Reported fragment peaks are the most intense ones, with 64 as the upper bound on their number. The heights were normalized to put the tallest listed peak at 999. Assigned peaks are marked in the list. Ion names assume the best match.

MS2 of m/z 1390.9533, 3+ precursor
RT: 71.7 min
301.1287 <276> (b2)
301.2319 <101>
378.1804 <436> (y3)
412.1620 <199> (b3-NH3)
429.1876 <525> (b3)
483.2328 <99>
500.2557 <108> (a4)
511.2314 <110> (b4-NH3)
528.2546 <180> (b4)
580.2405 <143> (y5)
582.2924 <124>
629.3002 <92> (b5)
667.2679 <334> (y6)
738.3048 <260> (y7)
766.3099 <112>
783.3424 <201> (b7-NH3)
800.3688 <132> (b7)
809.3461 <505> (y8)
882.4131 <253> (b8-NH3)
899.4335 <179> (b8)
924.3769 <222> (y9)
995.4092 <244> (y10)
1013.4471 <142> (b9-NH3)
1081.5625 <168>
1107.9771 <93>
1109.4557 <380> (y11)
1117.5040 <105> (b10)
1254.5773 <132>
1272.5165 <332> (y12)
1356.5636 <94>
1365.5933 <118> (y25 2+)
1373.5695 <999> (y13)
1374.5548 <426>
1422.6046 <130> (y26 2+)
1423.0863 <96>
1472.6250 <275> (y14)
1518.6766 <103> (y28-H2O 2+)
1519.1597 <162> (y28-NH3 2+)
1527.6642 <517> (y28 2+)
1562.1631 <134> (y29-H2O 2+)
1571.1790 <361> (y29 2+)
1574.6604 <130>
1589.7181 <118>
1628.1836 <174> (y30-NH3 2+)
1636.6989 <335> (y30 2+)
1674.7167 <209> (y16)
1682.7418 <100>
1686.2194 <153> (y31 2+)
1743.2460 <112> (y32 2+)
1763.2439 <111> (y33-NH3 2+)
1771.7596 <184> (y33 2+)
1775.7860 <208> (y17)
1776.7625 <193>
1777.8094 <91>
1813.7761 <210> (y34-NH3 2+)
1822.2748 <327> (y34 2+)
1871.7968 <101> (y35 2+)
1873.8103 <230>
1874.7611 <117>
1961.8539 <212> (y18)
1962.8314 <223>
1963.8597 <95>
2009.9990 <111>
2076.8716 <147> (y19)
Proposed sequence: WNQVTGNVMSPLNSSVENHDWTTTVTYNADAASSDGC[Propionamide]K 75%
Neutral mass: 4169.838 Da

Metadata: The sample was sourced from Segatella baroniae B14. Sample details: strain: B14; material: cells; medium: M2-B. Proteolysis: trypsin. Instrument: Q Exactive HF (fragmentation by HCD).